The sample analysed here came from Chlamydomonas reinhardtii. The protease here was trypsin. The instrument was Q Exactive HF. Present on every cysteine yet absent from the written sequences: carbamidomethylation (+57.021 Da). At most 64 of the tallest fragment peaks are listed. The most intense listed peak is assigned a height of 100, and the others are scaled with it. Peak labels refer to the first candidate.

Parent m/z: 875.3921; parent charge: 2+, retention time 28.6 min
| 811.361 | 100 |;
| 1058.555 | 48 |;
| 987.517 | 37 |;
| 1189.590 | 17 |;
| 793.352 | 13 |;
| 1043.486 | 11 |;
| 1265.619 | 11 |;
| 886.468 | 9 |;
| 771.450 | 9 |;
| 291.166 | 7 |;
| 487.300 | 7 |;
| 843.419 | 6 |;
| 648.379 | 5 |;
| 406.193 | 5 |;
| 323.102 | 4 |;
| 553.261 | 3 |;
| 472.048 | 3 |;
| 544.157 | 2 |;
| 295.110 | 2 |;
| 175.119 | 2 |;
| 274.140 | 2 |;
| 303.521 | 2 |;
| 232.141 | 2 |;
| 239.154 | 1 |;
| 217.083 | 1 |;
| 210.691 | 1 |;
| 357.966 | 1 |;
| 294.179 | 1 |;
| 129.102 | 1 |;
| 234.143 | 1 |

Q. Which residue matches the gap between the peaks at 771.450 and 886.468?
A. The distance between the peaks is 115.018, which fits the residue mass of aspartate (D), 115.027.

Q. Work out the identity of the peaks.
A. [(175.119, "y1"), (232.141, "y2"), (487.300, "y5"), (771.450, "y8"), (886.468, "y9"), (987.517, "y10"), (1058.555, "y11"), (1189.590, "y12"), (217.083, "b2"), (544.157, "b5-NH3")]

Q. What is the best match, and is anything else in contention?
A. SEDNDMATDNAVAALGR 99%

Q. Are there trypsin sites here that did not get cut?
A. No.

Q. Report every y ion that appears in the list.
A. y1, y2, y5, y8, y9, y10, y11 and y12.

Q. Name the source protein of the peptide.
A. TOG domain-containing protein (CHLRE_14g633750v5, A0A2K3CZ10), residues 990 to 1006.